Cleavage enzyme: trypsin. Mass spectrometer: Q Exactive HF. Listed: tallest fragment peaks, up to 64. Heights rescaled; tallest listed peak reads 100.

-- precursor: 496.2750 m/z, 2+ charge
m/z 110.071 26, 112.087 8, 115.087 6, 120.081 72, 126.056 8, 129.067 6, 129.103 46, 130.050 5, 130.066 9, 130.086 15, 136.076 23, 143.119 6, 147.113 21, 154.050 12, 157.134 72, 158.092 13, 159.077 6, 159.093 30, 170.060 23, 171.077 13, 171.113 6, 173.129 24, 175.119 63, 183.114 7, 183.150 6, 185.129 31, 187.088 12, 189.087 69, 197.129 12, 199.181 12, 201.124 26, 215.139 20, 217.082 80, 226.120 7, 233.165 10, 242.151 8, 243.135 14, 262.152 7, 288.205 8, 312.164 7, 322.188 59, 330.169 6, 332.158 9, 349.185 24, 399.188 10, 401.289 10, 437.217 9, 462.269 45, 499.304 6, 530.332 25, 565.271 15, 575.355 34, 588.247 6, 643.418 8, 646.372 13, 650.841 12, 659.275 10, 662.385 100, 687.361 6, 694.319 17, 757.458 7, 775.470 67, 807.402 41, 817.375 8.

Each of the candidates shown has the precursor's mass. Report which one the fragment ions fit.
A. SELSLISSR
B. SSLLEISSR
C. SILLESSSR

Candidate A, SELSLISSR. Matched fragment ions of the b and y series: 9 for A, 4 for B and 4 for C.

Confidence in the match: 0.99
Peak identities: immonium R-NH3 at 112.087, y1-NH3 at 158.092, y1 at 175.119, a2 at 189.087, b2 at 217.082, y2 at 262.152, b3 at 330.169, y3-NH3 at 332.158, y3 at 349.185, b4-H2O at 399.188, y4 at 462.269, y5 at 575.355, y6 at 662.385, y7-H2O at 757.458, y7 at 775.470